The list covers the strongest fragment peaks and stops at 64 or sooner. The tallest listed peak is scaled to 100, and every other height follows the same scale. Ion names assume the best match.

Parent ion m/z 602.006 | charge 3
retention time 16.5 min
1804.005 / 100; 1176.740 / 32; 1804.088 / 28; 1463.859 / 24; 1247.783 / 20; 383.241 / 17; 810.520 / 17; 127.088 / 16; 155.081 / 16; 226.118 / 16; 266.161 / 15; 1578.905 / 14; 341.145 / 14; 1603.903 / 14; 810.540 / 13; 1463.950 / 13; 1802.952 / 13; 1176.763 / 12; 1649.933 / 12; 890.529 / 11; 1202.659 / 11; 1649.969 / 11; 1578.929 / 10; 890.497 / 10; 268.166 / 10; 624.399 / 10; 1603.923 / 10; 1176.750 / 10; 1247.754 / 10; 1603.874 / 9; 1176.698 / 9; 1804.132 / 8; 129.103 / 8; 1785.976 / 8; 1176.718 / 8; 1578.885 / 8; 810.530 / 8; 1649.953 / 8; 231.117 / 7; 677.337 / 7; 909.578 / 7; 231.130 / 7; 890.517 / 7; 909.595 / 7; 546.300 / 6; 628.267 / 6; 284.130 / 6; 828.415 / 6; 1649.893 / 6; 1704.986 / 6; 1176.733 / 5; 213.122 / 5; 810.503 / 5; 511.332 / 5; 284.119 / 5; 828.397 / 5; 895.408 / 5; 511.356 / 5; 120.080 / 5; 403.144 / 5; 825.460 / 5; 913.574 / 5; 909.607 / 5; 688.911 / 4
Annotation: 383.241 y3 +HKV; 511.332 y4 +K; 810.520 y7 +SVI; 909.595 y8 +V; 1176.750 y11 +PGL; 1247.783 y12 +A; 624.399 y12++; 688.911 y13++ +E; 1463.859 y14 +S; 1578.885 y15 +D; 1649.933 y16 +A; 825.460 y16++; 155.081 b2 +GP; 226.118 b3 +A; 341.145 b4 +D; 628.267 b7 +SEA; 895.408 b10 +PGL; 127.088 a2; 1804.005 parent; 268.166 int(PGL); 403.144 int(ADSE)
Sequences that fit:
  GPADSEAPGLVSVIKHKV | 99%
Modifications: none
Elemental formula: C80H134N22O25
Calculated mass: 1802.9890 Da
Explained intensity: 45%
Backbone bonds with an ion: 10 of 17
Protein's organism: Homo sapiens

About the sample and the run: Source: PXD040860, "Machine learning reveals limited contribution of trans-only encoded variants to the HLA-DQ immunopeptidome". The specimen is from Homo sapiens. Experimental condition: run type: fraction series; strain: IHW09090; material: HLA-homozygous B lymphoblastoid cells; medium: RPMI with 15% fetal bovine serum and sodium pyruvate; extract: HLA-DQ-bound peptides (SPVL3 antibody affinity eluate); fraction: RP-HPLC fraction 21. The peptides under study were measured in the absence of a protease digestion step. The spectra were recorded on TripleTOF 5600.